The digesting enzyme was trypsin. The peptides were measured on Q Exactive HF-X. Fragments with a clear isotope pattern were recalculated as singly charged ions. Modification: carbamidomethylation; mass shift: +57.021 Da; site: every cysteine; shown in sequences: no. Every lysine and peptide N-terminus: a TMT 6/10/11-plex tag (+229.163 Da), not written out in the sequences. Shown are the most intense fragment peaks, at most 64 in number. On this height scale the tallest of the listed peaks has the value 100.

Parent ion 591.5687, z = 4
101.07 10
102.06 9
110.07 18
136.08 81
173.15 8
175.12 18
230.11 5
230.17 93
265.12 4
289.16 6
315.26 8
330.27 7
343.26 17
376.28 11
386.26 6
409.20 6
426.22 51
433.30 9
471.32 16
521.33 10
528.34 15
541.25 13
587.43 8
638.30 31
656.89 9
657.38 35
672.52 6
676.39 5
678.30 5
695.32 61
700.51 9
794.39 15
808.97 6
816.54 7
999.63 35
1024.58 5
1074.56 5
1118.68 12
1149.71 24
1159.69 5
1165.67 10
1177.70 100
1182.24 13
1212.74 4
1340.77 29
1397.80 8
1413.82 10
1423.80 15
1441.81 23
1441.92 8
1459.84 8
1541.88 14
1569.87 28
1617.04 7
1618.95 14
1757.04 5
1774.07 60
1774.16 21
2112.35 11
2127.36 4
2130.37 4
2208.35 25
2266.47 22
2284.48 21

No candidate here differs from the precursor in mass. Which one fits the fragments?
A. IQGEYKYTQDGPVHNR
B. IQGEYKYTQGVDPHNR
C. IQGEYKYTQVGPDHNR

(C)

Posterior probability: 99%
Peaks accounted for:
m/z 101.07: Imm-Q
m/z 102.06: Imm-E
m/z 110.07: Imm-H
m/z 136.08: Imm-Y
m/z 175.12: y1
m/z 230.11: TQ internal
m/z 230.17: cleaved tag
m/z 265.12: YT internal
m/z 289.16: y2
m/z 315.26: a1
m/z 343.26: b1
m/z 409.20: y3-17
m/z 426.22: y3
m/z 471.32: b2
m/z 521.33: YK internal
m/z 528.34: b3
m/z 541.25: y4
m/z 638.30: y5
m/z 657.38: b4
m/z 678.30: y6-17
m/z 695.32: y6
m/z 794.39: y7
m/z 1149.71: a6
m/z 1159.69: b6-18
m/z 1177.70: b6
m/z 1340.77: b7
m/z 1413.82: a8
m/z 1423.80: b8-18
m/z 1441.81: b8
m/z 1541.88: a9
m/z 1569.87: b9